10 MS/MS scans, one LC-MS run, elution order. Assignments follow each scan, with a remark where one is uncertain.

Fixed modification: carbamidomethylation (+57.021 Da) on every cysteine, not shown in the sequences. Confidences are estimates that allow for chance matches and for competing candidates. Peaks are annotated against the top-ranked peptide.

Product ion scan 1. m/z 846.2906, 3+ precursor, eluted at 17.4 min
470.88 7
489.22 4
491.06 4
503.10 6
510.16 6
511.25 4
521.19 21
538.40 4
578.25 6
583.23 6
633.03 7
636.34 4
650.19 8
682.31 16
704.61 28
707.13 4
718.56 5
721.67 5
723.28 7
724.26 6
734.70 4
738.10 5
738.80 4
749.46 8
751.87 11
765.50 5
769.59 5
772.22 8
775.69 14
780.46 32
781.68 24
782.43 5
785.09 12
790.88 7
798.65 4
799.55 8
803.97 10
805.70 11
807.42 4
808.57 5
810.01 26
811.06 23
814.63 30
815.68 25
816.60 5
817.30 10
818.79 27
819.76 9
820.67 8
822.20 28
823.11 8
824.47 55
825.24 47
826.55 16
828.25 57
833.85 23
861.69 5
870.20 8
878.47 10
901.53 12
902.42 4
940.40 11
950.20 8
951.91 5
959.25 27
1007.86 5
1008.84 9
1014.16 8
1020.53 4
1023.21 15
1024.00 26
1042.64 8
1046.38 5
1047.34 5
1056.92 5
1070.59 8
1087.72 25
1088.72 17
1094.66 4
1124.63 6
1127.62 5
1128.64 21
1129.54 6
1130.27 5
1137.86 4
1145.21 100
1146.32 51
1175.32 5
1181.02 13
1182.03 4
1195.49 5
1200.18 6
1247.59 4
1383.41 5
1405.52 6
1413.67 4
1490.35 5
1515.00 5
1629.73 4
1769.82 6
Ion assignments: y_8^2 at 470.88 | y_4 at 521.19 | y_5 at 636.34 | b_11^2 at 704.61 | y_6 at 723.28 | y_7 at 780.46 | b_13^2 at 798.65 | b_14^2 at 878.47 | y_15^2 at 901.53 | y_8 at 940.40 | b_17^2 at 1007.86 | y_17-H2O^2 at 1014.16 | y_17^2 at 1023.21 | y_18^2 at 1087.72 | y_10 at 1128.64 | y_10 M+1 at 1129.54 | y_19^2 at 1145.21 | b_20^2 at 1181.02 | b_10 at 1247.59
Suggested sequence: M(ox)VDEENCTHDCSTCGSDCADR via the M+2 peak
Estimated confidence: 0.85
Not ruled out: M(ox)VDEEN(deam)CTHDCSTCGSDCADR via the M+1 peak [0.15]
Deamidation and a 13C precursor both add about 1 Da.
Calculated monoisotopic mass: 2533.8509 Da
Share of listed intensity explained: 27%
Stretches of unproven order: M1-V2, E5-N6, C7-D10, S12-T13, C18-D20

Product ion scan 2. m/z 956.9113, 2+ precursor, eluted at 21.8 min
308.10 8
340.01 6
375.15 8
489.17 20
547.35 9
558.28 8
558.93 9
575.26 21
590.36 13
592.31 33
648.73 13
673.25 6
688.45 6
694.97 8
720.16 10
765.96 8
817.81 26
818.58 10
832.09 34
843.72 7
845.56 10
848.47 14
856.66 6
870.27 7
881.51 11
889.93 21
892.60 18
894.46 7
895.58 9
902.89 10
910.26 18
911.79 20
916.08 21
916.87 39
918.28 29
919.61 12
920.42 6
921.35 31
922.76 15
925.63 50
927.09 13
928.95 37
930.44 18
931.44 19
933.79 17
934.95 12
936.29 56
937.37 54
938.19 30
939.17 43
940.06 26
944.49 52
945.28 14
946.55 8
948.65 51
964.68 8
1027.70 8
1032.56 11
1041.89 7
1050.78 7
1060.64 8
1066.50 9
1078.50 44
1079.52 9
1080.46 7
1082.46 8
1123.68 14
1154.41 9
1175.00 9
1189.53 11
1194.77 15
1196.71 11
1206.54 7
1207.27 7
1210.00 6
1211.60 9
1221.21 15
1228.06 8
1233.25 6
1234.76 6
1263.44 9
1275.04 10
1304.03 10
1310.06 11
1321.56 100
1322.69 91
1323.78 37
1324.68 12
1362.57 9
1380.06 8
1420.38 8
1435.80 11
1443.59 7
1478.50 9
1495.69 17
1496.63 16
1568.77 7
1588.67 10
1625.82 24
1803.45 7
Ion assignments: y_4 at 489.17 | b_5-NH3 at 575.26 | y_5 at 590.36 | b_5 at 592.31 | y_13-H2O^2 at 765.96 | y_14^2 at 832.09 | y_7 at 848.47 | b_8-H2O at 918.28 | b_8 at 936.29 | y_9-H2O at 1060.64 | y_9 at 1078.50 | y_9 M+1 at 1079.52 | y_10-NH3 at 1189.53 | y_10 at 1206.54 | y_11 at 1321.56 | y_11 M+1 at 1322.69 | b_13-NH3 at 1478.50 | b_13 at 1495.69 | b_13 M+1 at 1496.63
Suggested sequence: SYNNLN(deam)QTEEETAENR
Estimated confidence: 0.70
Not ruled out: SYNNLNQ(deam)TEEETAENR [0.30]
The peaks do not settle the modification site.
Taxon: Eubacterium limosum

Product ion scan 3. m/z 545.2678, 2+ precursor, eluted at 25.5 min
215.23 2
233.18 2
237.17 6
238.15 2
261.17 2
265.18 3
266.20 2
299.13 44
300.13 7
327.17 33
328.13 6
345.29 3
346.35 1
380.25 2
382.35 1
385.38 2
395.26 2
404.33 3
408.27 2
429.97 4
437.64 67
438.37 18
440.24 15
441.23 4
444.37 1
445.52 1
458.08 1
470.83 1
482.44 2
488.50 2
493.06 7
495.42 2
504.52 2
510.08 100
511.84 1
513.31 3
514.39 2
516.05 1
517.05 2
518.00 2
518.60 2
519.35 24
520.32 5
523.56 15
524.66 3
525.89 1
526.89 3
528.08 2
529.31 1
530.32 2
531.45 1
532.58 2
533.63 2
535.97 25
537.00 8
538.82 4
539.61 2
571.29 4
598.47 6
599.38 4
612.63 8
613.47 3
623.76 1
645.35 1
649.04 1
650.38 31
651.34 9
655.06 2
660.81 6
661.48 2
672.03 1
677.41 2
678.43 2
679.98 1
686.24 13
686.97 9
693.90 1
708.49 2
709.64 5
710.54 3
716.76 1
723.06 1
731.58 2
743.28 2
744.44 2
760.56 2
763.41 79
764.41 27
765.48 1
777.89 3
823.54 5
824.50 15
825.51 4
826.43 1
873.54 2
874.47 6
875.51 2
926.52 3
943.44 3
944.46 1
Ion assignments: a_2 at 299.13 | b_2 at 327.17 | y_4 at 404.33 | b_3 at 440.24 | b_3 M+1 at 441.23 | y_5 at 519.35 | y_5 M+1 at 520.32 | b_4 at 571.29 | y_6 at 650.38 | y_6 M+1 at 651.34 | b_5 at 686.24 | y_7 at 763.41 | y_7 M+1 at 764.41 | b_8 at 943.44 | b_8 M+1 at 944.46
Suggested sequence: YYLMN(deam)SAVK
Estimated confidence: 0.99
Calculated monoisotopic mass: 1088.5212 Da
Share of listed intensity explained: 39%
Taxon: Eubacterium limosum
Stretches of unproven order: S6-V8

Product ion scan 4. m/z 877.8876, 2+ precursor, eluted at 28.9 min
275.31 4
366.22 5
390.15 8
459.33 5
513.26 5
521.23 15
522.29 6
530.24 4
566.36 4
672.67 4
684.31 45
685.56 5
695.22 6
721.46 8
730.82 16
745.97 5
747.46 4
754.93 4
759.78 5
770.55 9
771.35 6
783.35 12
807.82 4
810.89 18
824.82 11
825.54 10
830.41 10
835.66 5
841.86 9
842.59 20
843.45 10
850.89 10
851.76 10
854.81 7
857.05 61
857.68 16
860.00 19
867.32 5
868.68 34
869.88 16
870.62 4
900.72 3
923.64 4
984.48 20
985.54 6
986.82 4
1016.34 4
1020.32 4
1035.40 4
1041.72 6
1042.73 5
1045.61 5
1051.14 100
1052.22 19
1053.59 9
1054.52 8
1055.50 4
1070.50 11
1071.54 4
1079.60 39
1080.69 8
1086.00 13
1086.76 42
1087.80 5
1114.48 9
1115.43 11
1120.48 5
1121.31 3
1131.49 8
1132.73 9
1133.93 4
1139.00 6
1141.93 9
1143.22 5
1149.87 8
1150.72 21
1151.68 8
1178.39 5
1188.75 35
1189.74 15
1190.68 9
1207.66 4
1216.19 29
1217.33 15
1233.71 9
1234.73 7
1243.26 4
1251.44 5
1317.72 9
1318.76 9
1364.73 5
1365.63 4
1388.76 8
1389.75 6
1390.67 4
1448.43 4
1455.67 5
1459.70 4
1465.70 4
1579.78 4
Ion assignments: b_3 at 366.22 | y_3 at 390.15 | y_4 at 521.23 | y_4 M+1 at 522.29 | y_5 at 684.31 | y_13^2 at 730.82 | y_6 at 783.35 | b_8-NH3 at 867.32 | precursor-H2O^2 at 868.68 | y_8 at 984.48 | y_8 M+1 at 985.54 | b_10 at 1070.50 | b_10 M+1 at 1071.54 | y_9-NH3 at 1114.48 | y_9 at 1131.49 | y_10 at 1188.75 | y_10 M+1 at 1189.74 | y_11 at 1317.72 | y_11 M+1 at 1318.76 | y_12 at 1388.76 | y_12 M+1 at 1389.75 | y_13 at 1459.70 | b_13 at 1465.70 | b_14 at 1579.78
Suggested sequence: YMAAEGFNSVYMTNR via the M+1 peak
Estimated confidence: 0.99
Calculated monoisotopic mass: 1752.7600 Da
Share of listed intensity explained: 27%
Taxon: Eubacterium limosum
Stretches of unproven order: Y1-M2, N8-S9

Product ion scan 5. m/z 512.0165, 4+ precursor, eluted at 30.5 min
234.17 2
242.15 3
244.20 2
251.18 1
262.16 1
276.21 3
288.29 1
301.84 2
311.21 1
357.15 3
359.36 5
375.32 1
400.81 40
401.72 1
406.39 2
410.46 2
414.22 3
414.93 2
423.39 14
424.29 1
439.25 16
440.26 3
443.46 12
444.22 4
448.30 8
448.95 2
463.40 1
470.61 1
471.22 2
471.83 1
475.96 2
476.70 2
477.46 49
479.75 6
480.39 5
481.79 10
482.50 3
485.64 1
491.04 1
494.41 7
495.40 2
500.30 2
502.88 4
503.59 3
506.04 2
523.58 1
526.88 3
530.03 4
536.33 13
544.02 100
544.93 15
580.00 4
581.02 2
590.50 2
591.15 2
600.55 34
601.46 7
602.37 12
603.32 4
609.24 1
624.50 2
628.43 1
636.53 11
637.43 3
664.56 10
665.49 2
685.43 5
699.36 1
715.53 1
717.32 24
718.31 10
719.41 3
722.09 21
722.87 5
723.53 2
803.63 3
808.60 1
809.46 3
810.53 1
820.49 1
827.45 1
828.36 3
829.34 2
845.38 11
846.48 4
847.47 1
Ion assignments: y_2 at 276.21 | b_11^3 at 400.81 | y_6^2 at 423.39 | y_3 at 439.25 | y_3 M+1 at 440.26 | b_12^3 at 443.46 | b_13^3 at 481.79 | b_9^2 at 494.41 | b_4 at 536.33 | b_10^2 at 544.02 | b_11^2 at 600.55 | y_4 at 602.37 | y_4 M+1 at 603.32 | b_12^2 at 664.56 | y_5 at 717.32 | y_5 M+1 at 718.31 | b_13^2 at 722.09 | b_14^2 at 803.63 | y_6-NH3 at 828.36 | y_6-NH3 M+1 at 829.34 | y_6 at 845.38 | y_6 M+1 at 846.48
Suggested sequence: FNHHGLIPAVLQDYYTR via the M+1 peak
Estimated confidence: 0.99
Calculated monoisotopic mass: 2043.0326 Da
Share of listed intensity explained: 62%
Stretches of unproven order: F1-H4, G5-A9, T16-R17

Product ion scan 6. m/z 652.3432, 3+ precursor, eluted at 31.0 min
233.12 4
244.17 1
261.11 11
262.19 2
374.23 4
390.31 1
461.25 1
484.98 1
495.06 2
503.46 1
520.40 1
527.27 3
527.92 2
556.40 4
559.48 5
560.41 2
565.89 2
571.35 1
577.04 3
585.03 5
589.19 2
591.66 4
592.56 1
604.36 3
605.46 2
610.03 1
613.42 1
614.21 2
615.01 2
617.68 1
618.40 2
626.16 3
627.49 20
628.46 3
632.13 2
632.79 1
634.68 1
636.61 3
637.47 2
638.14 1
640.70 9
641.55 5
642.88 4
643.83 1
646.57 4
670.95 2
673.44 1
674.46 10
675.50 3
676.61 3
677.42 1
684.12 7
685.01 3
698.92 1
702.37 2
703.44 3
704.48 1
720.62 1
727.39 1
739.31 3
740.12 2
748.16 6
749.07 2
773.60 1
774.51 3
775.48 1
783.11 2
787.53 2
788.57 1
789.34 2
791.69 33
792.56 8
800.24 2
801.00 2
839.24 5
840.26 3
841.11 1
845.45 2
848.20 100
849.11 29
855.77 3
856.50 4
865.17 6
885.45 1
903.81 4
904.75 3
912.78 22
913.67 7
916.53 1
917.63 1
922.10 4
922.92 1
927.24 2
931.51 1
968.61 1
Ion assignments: a_2 at 233.12 | b_2 at 261.11 | b_3 at 374.23 | y_5 at 559.48 | y_5 M+1 at 560.41 | y_10^2 at 577.04 | b_10^2 at 585.03 | y_11^2 at 627.49 | y_6 at 674.46 | y_6 M+1 at 675.50 | y_12^2 at 684.12 | b_6 at 702.37 | y_13^2 at 748.16 | y_7 at 787.53 | y_7 M+1 at 788.57 | y_14^2 at 791.69 | y_15^2 at 848.20 | y_16^2 at 912.78
Suggested sequence: MELSQLTVHEIN(deam)GLIEK
Estimated confidence: 0.95
Calculated monoisotopic mass: 1954.0081 Da
Share of listed intensity explained: 54%
Taxon: Eubacterium limosum
Stretches of unproven order: V8-E10, G13-K17

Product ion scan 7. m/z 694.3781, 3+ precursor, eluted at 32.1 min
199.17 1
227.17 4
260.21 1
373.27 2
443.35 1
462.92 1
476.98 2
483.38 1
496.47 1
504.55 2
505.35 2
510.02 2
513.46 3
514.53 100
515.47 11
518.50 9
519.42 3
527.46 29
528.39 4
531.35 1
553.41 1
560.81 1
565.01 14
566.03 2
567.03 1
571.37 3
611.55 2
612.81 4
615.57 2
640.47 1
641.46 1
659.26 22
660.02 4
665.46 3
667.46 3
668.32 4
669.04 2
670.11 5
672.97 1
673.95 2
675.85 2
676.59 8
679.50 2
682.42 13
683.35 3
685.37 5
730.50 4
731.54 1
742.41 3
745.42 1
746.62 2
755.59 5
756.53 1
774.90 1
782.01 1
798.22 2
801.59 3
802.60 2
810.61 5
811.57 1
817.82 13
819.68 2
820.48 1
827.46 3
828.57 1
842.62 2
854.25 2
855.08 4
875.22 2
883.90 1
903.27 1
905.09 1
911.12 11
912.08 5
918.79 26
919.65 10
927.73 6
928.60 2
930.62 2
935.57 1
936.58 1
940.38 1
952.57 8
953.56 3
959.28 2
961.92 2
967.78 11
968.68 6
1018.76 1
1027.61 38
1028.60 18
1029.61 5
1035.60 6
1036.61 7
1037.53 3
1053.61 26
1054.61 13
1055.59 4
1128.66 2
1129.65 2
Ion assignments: b_2 at 227.17 | b_10^2 at 476.98 | y_9^2 at 514.53 | b_11-H2O^2 at 518.50 | b_11^2 at 527.46 | y_10^2 at 565.01 | b_6 at 571.37 | b_7-NH3 at 668.32 | y_12^2 at 670.11 | b_14^2 at 675.85 | b_7 at 685.37 | y_6 at 730.50 | y_6 M+1 at 731.54 | b_8 at 742.41 | y_14^2 at 755.59 | y_7 at 801.59 | y_7 M+1 at 802.60 | b_18^2 at 911.12 | y_18-H2O^2 at 918.79 | y_18^2 at 927.73 | b_10 at 952.57 | b_10 M+1 at 953.56 | b_19^2 at 967.78 | y_9 at 1027.61 | y_9 M+1 at 1028.60 | b_11-H2O at 1035.60 | b_11 at 1053.61 | b_11 M+1 at 1054.61 | y_10 at 1128.66 | y_10 M+1 at 1129.65
Suggested sequence: IISEGANGPLTPEADEILIK via the M+1 peak
Estimated confidence: 0.99
Calculated monoisotopic mass: 2079.1100 Da
Share of listed intensity explained: 63%
Stretches of unproven order: S3-A6, P9-L10, P12-E13, D15-L18

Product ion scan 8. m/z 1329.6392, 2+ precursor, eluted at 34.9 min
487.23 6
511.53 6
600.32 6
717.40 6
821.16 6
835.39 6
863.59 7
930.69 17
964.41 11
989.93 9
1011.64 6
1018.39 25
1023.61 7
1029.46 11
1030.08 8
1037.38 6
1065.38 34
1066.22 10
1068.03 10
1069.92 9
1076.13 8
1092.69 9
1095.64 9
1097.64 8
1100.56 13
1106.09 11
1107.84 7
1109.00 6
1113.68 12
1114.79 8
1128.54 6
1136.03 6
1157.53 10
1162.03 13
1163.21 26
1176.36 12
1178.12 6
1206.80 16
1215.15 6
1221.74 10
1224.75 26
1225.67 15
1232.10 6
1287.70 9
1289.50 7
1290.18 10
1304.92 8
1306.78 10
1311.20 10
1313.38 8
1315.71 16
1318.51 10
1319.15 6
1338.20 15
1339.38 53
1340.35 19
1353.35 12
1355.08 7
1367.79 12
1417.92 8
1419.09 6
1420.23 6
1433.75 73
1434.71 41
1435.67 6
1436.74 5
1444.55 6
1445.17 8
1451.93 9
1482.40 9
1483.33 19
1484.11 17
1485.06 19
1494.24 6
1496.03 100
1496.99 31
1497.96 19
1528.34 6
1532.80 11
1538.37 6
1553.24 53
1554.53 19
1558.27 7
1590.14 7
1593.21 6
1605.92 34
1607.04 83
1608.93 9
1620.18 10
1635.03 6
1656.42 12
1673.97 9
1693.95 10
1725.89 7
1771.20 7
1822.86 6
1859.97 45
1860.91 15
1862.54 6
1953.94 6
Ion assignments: b_7 at 600.32 | y_12^2 at 717.40 | y_7 at 835.39 | y_16^2 at 930.69 | y_8 at 964.41 | y_18^2 at 1029.46 | y_19^2 at 1065.38 | y_9 at 1095.64 | a_12 at 1097.64 | y_20^2 at 1100.56 | y_21^2 at 1136.03 | y_23^2 at 1215.15 | b_13 at 1224.75 | b_13 M+1 at 1225.67 | y_12 at 1433.75 | y_12 M+1 at 1434.71 | y_13 at 1532.80 | b_17 at 1693.95 | b_18 at 1822.86 | y_16 at 1859.97 | y_16 M+1 at 1860.91 | b_19 at 1953.94
Suggested sequence: IDASAAAPTPETVPLQMEMEIEGEK via the M+1 peak
Estimated confidence: 0.99
Calculated monoisotopic mass: 2656.2612 Da
Share of listed intensity explained: 27%
Stretches of unproven order: I1-D2, A3-S4, P8-T9, P10-T12, P14-Q16, E20-K25

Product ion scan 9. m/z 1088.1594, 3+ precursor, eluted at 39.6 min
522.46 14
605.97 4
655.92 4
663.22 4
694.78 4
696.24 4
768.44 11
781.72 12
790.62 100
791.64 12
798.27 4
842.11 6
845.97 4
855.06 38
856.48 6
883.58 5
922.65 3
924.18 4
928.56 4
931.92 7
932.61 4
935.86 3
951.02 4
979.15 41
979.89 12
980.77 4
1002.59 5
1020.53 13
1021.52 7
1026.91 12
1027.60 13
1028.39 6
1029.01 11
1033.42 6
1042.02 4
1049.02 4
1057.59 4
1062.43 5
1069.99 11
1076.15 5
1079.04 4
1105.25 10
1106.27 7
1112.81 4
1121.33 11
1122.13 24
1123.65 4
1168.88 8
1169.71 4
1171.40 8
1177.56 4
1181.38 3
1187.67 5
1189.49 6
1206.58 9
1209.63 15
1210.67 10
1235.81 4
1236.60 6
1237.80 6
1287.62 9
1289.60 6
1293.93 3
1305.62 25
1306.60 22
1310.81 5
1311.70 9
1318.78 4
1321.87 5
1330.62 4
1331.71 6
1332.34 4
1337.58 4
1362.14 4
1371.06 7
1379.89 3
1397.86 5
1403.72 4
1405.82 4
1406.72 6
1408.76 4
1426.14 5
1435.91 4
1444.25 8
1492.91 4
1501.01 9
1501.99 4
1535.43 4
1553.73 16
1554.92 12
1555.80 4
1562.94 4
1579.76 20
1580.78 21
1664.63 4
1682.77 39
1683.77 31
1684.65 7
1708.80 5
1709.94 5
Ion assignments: y_4 at 522.46 | y_6 at 768.44 | y_14^2 at 790.62 | y_15^2 at 855.06 | y_7 at 883.58 | y_16^2 at 928.56 | y_17^2 at 979.15 | b_11 at 1020.53 | b_11 M+1 at 1021.52 | b_20^2 at 1026.91 | y_19^2 at 1121.33 | b_12-NH3 at 1189.49 | b_12 at 1206.58 | y_10 at 1209.63 | y_10 M+1 at 1210.67 | b_13-H2O at 1287.62 | b_13 at 1305.62 | b_13 M+1 at 1306.60 | y_23^2 at 1330.62 | b_14 at 1406.72 | b_27^2 at 1444.25 | b_28^2 at 1501.01 | b_15 at 1553.73 | b_15 M+1 at 1554.92 | y_14 at 1579.76 | y_14 M+1 at 1580.78 | b_16 at 1682.77 | b_16 M+1 at 1683.77 | y_15 at 1708.80 | y_15 M+1 at 1709.94
Suggested sequence: QSGGSGQFGDVWVTFEPGDTPNDDFVFIDK via the M+1 peak
Estimated confidence: 0.98
Calculated monoisotopic mass: 3260.4575 Da
Share of listed intensity explained: 57%
Stretches of unproven order: Q1-Q7, F8-V11, P17-T20, P21-D23, F25-V26, D29-K30

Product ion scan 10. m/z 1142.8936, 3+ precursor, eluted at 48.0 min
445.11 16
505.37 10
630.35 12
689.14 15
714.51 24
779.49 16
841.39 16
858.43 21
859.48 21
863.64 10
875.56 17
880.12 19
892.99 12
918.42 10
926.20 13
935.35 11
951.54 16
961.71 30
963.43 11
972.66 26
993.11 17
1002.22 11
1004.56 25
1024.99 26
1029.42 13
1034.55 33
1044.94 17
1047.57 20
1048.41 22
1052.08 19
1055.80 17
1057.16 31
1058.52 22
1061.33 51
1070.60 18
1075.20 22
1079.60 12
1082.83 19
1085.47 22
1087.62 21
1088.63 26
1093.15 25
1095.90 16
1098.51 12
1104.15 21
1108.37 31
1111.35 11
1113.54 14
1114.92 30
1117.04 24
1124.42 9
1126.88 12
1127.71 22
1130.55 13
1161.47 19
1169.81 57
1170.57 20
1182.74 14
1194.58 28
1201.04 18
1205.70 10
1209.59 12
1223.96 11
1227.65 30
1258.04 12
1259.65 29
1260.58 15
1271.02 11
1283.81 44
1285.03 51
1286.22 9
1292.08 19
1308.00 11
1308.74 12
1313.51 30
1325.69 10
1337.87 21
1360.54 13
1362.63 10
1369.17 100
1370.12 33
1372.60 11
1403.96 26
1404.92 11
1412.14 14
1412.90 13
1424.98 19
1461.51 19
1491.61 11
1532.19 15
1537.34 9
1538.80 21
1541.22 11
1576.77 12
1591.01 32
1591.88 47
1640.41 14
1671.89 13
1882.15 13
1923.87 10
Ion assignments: b_14^2 at 779.49 | y_8-H2O at 841.39 | y_8 at 859.48 | b_17^2 at 935.35 | y_9 at 972.66 | b_18^2 at 993.11 | b_19^2 at 1057.16 | y_10 at 1087.62 | b_20^2 at 1113.54 | b_21^2 at 1169.81 | y_11-H2O at 1182.74 | b_22^2 at 1227.65 | b_23^2 or y_24-H2O^2 at 1283.81 | y_12 at 1313.51 | b_25^2 at 1369.17 | y_14-H2O at 1538.80 | y_28^2 at 1541.22 | b_29^2 at 1591.01
Suggested sequence: TQN(deam)HSCLMTDAPAEAQLDQLIDLGISIDEIL via the M+1 peak
Estimated confidence: 0.40
Not ruled out: TQNHSCLMTDAPAEAQLDQLIDLGISIDEIL via the M+2 peak [0.30]; TQ(deam)NHSCLMTDAPAEAQLDQLIDLGISIDEIL via the M+1 peak [0.10]; TQNHSCLMTDAPAEAQ(deam)LDQLIDLGISIDEIL via the M+1 peak [0.05]
Deamidation and a 13C precursor both add about 1 Da.
Taxon: Eubacterium limosum

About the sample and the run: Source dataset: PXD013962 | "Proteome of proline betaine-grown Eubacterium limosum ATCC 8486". Sample origin: Eubacterium limosum. Experimental condition: strain: ATCC 8486; material: cells; medium: defined medium with 50 mM proline betaine; treatment: growth substrate proline betaine. Protease: trypsin. Measurements were performed with Orbitrap Fusion as the instrument. MS2 resolution: low (0.5 m/z tolerance).